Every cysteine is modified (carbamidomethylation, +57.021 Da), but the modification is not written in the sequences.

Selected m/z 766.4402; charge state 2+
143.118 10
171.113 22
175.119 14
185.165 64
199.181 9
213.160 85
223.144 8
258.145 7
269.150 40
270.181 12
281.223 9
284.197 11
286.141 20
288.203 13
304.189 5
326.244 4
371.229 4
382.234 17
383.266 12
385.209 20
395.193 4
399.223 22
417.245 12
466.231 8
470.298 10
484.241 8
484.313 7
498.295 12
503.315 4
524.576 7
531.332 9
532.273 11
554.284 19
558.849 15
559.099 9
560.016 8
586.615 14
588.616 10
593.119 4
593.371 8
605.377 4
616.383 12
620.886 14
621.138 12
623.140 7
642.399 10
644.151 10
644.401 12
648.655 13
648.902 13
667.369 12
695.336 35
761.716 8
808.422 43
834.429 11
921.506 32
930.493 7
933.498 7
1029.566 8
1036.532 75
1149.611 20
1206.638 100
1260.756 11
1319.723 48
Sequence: VLIGLDLLYDEIR - 99%
Mods: none; Error: +0.1 ppm; Share of listed intensity explained: 59%; Cleavages seen: 11 of 12; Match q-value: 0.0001; Residues whose order the peaks leave open: V1-L2
Peak assignments:
* 175.119 = y1
* 288.203 = y2
* 417.245 = y3
* 532.273 = y4
* 695.336 = y5
* 808.422 = y6
* 921.506 = y7
* 1036.532 = y8
* 1149.611 = y9
* 1206.638 = y10
* 1319.723 = y11
* 213.160 = b2
* 326.244 = b3
* 383.266 = b4
* 593.371 = b6-H2O
* 185.165 = a2
* 143.118 = internal-IG-CO
* 171.113 = internal-IG
* 284.197 = internal-LIG
* 286.141 = internal-GLD
* 399.223 = internal-IGLD

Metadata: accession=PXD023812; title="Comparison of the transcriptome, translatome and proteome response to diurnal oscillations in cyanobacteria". Sample: Synechocystis sp. PCC 6803 substr. GT-I. Recorded for this sample: strain: PCC 6803 substrain GT-I; material: cells; medium: BG-11; setting: turbidostat photobioreactor, artificial day-night light regime, 7% CO2. enzyme=trypsin. Instrument and fragmentation method: Q Exactive HF, HCD.